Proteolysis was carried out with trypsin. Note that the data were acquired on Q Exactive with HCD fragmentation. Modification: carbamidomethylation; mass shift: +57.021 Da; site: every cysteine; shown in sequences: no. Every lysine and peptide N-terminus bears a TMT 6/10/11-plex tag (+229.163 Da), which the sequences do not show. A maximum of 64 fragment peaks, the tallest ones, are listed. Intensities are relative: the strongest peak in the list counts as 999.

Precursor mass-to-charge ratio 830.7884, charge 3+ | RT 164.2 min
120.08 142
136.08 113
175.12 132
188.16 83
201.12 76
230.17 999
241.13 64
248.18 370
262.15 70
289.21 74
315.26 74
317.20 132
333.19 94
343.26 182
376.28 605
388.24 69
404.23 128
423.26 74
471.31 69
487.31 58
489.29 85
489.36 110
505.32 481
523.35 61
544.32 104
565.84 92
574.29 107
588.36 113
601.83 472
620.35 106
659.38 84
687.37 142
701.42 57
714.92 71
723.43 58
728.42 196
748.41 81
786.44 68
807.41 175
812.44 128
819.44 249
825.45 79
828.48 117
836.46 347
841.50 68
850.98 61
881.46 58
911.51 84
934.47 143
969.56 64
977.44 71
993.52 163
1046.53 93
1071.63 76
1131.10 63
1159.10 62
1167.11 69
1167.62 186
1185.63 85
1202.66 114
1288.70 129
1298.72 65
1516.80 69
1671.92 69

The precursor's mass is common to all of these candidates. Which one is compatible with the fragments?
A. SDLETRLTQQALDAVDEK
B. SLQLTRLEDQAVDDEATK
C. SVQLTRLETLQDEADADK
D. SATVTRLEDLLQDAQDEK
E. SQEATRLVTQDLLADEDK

D, namely SATVTRLEDLLQDAQDEK. Matching the b and y ions to the spectrum gives 5 for A, 2 for B, 4 for C, 19 for D and 4 for E.

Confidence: 0.99
Annotated peaks: cleaved tag (230.17), y1 (376.28), y2 (505.32), b9 2+ (601.83), b13 2+ (836.46), y5 (819.44), b16 2+ (993.52), y6 (934.47), b1 (317.20), y9 (1288.70), b6-NH3 (828.48), b9 (1202.66), b4 (588.36), y3 (620.35), b8 2+ (544.32), b9-NH3 (1185.63), b3 (489.29), y4 (748.41), internal-TV (201.12), a1 (289.21), b6 2+ (423.26), b11 2+ (714.92), b2 (388.24), b13 (1671.92), b10-NH3 (1298.72), y2-H2O (487.31)